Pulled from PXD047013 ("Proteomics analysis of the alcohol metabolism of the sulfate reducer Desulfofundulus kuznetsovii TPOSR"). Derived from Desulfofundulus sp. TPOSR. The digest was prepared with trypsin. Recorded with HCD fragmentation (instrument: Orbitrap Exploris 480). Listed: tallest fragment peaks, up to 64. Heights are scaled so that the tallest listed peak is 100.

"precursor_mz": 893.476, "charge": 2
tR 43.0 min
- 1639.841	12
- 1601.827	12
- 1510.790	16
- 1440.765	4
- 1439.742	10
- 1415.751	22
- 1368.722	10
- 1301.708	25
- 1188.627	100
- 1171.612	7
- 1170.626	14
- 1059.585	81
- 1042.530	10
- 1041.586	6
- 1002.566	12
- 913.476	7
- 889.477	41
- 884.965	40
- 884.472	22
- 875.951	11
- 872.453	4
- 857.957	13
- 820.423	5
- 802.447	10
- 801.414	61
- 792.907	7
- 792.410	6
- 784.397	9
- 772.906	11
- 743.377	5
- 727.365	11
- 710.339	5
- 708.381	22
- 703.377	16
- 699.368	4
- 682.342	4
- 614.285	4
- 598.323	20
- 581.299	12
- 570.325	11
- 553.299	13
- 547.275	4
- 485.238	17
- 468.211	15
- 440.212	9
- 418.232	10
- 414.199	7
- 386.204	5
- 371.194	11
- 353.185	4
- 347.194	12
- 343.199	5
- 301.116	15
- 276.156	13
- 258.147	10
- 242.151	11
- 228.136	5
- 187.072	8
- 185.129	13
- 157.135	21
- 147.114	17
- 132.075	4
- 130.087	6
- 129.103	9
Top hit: ALGENIEGLSVREAAEK, 0.99
Molecular formula: C75H128N22O28 | Explained intensity: 89% | From protein: Iron-containing alcohol dehydrogenase (GFC01_00315, A0A6N7IMC2) | Position in protein: 310-326
What each peak is: 129.103 [y(1)-18] | 130.087 [y(1)-17] | 147.114 [y(1)] | 157.135 [a(2)] | 185.129 [b(2)] | 187.072 [internal GE] | 228.136 [internal NI] | 242.151 [b(3)] | 258.147 [y(2)-18] | 276.156 [y(2)] | 301.116 [internal GEN] | 343.199 [a(4)] | 347.194 [y(3)] | 353.185 [b(4)-18] | 371.194 [b(4)] | 414.199 [internal LGEN] | 418.232 [y(4)] | 468.211 [b(5)-17] | 485.238 [b(5)] | 547.275 [y(5)] | 570.325 [a(6)] | 581.299 [b(6)-17] | 598.323 [b(6)] | 699.368 [a(7)] | 703.377 [y(6)] | 708.381 [y(13)^2] | 710.339 [b(7)-17] | 727.365 [b(7)] | 772.906 [y(14)^2] | 792.410 [y(15)-18^2] | 792.907 [y(15)-17^2] | 801.414 [y(15)^2] | 802.447 [y(7)] | 820.423 [b(16)^2] | 857.957 [y(16)^2] | 872.453 [y(8)-17] | 884.472 [p-18^2] | 884.965 [p-17^2] | 889.477 [y(8)] | 1002.566 [y(9)] | 1059.585 [y(10)] | 1170.626 [y(11)-18] | 1171.612 [y(11)-17] | 1188.627 [y(11)] | 1301.708 [y(12)] | 1368.722 [b(13)] | 1415.751 [y(13)] | 1510.790 [b(15)] | 1601.827 [y(15)] | 1639.841 [b(16)]